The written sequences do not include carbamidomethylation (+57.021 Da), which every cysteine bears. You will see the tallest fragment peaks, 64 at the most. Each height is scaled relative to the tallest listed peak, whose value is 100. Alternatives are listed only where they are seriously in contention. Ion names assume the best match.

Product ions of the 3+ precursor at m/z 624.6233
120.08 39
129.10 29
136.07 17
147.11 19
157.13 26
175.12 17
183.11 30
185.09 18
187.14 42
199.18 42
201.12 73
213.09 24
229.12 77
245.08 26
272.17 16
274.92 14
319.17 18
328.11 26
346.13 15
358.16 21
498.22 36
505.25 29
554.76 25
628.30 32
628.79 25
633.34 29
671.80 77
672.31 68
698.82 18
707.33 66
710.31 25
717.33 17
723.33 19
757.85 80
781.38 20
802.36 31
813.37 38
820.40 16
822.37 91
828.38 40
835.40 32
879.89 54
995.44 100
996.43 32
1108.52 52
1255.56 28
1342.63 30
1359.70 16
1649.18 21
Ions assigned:
175.12	y1 +R
319.17	y3 +SG
505.25	y4 +W
633.34	y5 +K
835.40	y7 +SD
995.44	y8 +C
498.22	y8 2+
1108.52	y9 +L
554.76	y9 2+
628.30	y10 2+ +F
1342.63	y11 +S
671.80	y11 2+
707.33	y12 2+ +A
757.85	y13 2+ +T
822.37	y14 2+ +E
879.89	y15 2+ +D
229.12	b2 +LD
358.16	b3 +E
698.82	y12-NH3 2+
813.37	y14-H2O 2+
201.12	a2
245.08	internal DE
120.08	immonium F
Possible sequences:
  LDETASFLCSDKWSGR, 0.99
Modified residues: only the fixed ones
Formula: C80H122N22O28S
Mass error: -2.1 ppm
Matched intensity: 61%
Cleavages seen: 13 of 15
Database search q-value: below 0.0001
Source protein: ATP-citrate synthase (acly-2, P90731)
Protein positions: 222-237
Neutral mass: 1870.848 Da
Order not fixed by the main ion series: S10-D11, S14-G15

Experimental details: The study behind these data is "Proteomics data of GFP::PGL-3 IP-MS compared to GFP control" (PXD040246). Sample from Caenorhabditis elegans. Conditions of this sample: material: embryos; treatment: heat stress (26 °C); extract: GFP-Trap immunoprecipitation. The proteins were cleaved with trypsin. Setup: Orbitrap Exploris 480, HCD.